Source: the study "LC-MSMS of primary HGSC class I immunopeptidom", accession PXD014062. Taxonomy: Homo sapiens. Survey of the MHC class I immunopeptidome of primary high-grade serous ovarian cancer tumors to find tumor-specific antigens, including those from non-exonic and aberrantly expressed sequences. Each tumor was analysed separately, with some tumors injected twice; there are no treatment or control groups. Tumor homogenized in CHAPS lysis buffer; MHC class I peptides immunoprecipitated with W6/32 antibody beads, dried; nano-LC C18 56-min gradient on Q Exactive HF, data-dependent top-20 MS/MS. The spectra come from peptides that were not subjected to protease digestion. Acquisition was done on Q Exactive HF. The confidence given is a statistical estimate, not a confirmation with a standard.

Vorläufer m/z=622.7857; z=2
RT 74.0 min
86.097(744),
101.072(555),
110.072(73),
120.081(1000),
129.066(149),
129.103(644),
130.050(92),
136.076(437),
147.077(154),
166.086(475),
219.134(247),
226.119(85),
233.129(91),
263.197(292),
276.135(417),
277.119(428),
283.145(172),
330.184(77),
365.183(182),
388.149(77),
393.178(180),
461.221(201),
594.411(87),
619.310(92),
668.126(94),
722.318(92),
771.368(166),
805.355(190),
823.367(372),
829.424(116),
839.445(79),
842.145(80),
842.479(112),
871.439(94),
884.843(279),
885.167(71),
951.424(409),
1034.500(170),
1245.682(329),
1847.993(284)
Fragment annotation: 166.086 y1, 619.310 b5, 722.318 b6, 823.367 b7, 951.424 b8, 276.135 y2-H2O, 277.119 y2-NH3, 805.355 b7-H2O, 86.097 Imm-L/I, 101.072 Imm-Q, 120.081 Imm-F
Proposed peptide: KLFDDCTQQF (prob. 0.99)
PTMs: none
Formula: C55H81N13O18S
Monoisotopic mass: 1243.5543 Da
Precursor mass error: +2.0 ppm
Explained intensity: 48%
Cleavages seen: 5 of 9
Species: Homo sapiens
Neutral mass: 1243.557 Da
Order not fixed by the main ion series: K1-D5